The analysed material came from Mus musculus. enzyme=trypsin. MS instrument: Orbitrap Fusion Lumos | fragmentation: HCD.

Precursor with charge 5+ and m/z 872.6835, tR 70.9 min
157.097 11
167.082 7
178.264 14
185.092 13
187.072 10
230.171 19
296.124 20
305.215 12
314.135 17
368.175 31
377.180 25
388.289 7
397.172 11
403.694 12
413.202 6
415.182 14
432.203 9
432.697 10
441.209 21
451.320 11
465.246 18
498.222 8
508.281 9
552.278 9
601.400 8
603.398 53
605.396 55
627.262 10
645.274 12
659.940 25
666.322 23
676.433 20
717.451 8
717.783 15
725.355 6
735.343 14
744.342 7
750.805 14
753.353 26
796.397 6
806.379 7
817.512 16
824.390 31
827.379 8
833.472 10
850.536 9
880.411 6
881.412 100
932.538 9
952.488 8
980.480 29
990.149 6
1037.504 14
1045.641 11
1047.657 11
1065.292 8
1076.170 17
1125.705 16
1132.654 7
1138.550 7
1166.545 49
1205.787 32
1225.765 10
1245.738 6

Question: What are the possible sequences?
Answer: {"(+304.21)-C(+57.02)SNSAGVGEPSETTEVTVVGDK(+304.21)LDIPK(+304.21)APGK(+304.21)": "very high, 99%"}

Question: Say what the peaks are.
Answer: 157.10 int GV, 167.08 int PS-H2O, 185.09 int PS, 187.07 int GE, 296.12 int EPS-H2O, 305.22 intact tag, 314.14 int EPS, 415.18 int PSET, 451.32 y(1), 465.25 b(1), 552.28 b(2), 601.40 int PK(+304.21)A, 603.40 y(6)++, 605.40 y(3), 645.27 int PSETTE, 659.94 y(7)++, 666.32 b(3), 676.43 y(4), 717.45 y(8)++, 717.78 y(12)+++, 725.36 a(4), 735.34 b(4)-H2O, 750.81 y(13)+++, 753.35 b(4), 796.40 a(5), 806.38 b(5)-H2O, 817.51 y(15)+++, 824.39 b(5), 850.54 y(16)+++, 881.41 b(6), 952.49 a(7), 980.48 b(7), 990.15 y(10)++, 1037.50 b(8), 1047.66 y(11)++, 1065.29 y(22)+++, 1076.17 y(12)++, 1125.71 y(13)++, 1138.55 a(9), 1166.55 b(9), 1205.79 y(6), 1225.77 y(15)++

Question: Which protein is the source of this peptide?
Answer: Myomesin-1 (Myom1, Q62234), residues 694 to 724.

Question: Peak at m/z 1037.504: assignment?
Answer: What appears at m/z 1037.504 is b(8), namely the first 8 residues (CSNSAGVG), charge 1+.

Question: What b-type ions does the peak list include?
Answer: b1, b2, b3, b4, b5, b6, b7, b8 and b9.